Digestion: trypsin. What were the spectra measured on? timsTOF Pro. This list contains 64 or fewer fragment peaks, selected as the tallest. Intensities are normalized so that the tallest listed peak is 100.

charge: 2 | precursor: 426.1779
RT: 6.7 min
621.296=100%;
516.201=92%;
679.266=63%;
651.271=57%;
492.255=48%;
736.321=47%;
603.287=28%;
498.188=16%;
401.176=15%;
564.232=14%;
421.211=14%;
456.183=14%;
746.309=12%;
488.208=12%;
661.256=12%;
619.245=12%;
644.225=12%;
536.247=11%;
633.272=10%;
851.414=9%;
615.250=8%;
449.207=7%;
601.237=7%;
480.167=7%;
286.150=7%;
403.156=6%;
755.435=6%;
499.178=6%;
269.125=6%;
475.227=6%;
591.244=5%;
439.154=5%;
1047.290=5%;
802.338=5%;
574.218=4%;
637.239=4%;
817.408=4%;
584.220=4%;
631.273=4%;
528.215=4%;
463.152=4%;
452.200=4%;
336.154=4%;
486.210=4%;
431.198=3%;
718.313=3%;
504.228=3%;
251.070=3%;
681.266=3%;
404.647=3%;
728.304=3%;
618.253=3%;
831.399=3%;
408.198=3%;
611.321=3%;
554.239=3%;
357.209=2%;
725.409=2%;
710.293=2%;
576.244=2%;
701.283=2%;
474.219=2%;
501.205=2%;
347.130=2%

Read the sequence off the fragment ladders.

Precursor at m/z 426.1779 and 2+, hence neutral mass 850.341 Da.

y ladder, starting at 19.018 for water plus a proton, read from the C-terminus:
y(n) 336.154: +317.136 = a gap consistent with M + W
y(n) 492.255: +156.101 = R
y(n) 621.296: +129.041 = E
y(n) 736.321: +115.025 = D
Between the last y ion and the whole peptide (MH+): 115.03 = D

b ladder, read from the N-terminal end, beginning with a proton (1.007):
b(n) 516.201: +515.194 = a gap, not read here
b(n) 679.266: +163.065 = Y
Between the last b ion and the whole peptide (MH+ - H2O): 154.07 = a gap consistent with G + P

These steps get as far as DDERY<154.07>, leaving the gaps open.

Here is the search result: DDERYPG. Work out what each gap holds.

154.07 Da is PG, whose residues add up to 154.074.
The whole peptide comes to 850.346 Da, against 850.341 measured.

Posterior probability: 99%
Ion assignments: y3 = 336.154, y4 = 492.255, y5 = 621.296, y6 = 736.321, b4 = 516.201, b5 = 679.266, y4-17 = 475.227, y5-18 = 603.287, y6-18 = 718.313, b4-18 = 498.188, b4-17 = 499.178, b5-18 = 661.256, a4 = 488.208, a5 = 651.271, internal ER = 286.150, internal DER = 401.176